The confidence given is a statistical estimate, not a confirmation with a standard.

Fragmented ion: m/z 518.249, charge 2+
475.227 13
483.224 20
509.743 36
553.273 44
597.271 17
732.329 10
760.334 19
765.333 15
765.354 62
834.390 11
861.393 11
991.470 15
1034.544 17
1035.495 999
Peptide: NRPDGGYTR
Est. probability: 99%
Modified residues: none
Molecular formula: C42H66N16O15
Monoisotopic mass: 1034.4894 Da
Intensity explained: 94%
Backbone bonds with an ion: 5 of 8
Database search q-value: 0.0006
Source protein: YD repeat protein (Amuc_1143, B2UR84)
Position in protein: 570-578
Protein's organism: Akkermansia muciniphila
Measured neutral mass: 1034.483 Da
Assignments: 553.273 y5, 765.354 y7, 483.224 b4, 597.271 b6, 760.334 b7, 861.393 b8, 509.743 precursor-NH3++, 1035.495 precursor

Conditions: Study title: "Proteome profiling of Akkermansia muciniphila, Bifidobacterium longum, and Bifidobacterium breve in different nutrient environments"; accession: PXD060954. Source organism: Akkermansia muciniphila ATCC BAA-835. The peptides come from proteins digested with trypsin. Acquisition instrument: timsTOF Pro.